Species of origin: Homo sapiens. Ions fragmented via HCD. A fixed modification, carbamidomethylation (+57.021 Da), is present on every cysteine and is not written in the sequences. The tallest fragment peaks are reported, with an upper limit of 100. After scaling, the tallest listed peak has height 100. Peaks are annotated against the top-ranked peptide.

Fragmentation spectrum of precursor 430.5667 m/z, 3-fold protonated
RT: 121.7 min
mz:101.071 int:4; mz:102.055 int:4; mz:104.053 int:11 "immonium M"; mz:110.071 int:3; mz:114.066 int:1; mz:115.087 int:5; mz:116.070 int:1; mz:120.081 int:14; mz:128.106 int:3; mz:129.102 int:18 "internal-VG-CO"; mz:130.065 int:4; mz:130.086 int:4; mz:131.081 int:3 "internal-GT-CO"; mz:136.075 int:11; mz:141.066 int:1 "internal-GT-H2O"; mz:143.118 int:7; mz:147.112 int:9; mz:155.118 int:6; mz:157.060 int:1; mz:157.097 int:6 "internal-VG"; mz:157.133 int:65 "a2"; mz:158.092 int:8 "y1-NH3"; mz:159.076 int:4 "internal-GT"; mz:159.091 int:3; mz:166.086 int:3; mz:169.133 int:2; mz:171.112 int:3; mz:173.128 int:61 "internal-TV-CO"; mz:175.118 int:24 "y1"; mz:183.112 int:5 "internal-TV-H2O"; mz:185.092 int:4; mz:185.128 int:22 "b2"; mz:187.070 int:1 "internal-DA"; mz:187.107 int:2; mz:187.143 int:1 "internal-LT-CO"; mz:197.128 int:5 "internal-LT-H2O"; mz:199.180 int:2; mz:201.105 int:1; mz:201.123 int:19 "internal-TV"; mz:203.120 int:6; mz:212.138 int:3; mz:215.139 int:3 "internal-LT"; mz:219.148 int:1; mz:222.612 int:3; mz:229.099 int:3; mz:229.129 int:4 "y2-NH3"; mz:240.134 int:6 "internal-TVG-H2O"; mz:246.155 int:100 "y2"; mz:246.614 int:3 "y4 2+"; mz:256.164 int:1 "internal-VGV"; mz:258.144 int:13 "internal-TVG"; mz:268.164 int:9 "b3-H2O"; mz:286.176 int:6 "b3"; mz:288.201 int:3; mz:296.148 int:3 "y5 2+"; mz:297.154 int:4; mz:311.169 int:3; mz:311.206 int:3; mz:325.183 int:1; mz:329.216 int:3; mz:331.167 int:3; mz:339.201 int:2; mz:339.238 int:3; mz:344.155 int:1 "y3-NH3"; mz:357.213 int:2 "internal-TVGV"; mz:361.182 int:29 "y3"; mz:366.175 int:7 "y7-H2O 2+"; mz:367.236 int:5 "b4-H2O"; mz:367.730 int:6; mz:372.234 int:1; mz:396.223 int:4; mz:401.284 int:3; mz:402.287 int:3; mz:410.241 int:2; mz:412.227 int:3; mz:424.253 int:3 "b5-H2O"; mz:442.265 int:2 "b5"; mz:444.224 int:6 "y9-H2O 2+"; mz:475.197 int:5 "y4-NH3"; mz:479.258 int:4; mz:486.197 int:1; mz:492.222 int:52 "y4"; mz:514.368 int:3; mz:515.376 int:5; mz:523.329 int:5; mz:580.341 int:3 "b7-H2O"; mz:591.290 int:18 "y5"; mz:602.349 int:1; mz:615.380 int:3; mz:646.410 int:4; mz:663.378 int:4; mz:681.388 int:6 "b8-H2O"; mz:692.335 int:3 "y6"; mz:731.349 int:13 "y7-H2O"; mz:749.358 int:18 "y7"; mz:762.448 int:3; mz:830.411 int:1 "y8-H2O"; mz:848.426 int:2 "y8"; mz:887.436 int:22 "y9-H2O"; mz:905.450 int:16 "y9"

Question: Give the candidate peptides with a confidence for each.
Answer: ALTVGVGTVMDAR - confident, 99%